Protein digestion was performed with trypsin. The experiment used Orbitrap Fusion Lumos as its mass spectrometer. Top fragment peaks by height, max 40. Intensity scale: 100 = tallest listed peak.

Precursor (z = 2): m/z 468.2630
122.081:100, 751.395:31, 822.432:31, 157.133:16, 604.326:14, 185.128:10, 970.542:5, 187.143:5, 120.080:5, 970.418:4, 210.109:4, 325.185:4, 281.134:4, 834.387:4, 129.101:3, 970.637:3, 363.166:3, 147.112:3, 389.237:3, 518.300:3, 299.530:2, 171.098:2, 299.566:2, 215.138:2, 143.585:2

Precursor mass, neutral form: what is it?
Multiplying (m/z − 1.00728) by 2 gives a neutral mass of 934.511 Da.

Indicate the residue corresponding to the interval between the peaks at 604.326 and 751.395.
The gap equals 147.069 and corresponds to phenylalanine (F), which has a residue mass of 147.068.

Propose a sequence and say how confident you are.
IAFSQLEK (confidence 0.99)

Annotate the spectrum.
120.08 [imm(F)], 129.10 [y1-H2O], 147.11 [y1], 157.13 [a2], 185.13 [b2], 363.17 [int FSQ], 389.24 [y3], 604.33 [y5], 751.40 [y6], 822.43 [y7]

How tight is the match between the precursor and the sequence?
Calculated m/z: 468.2635; error: -1.0 ppm.

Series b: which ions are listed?
b2.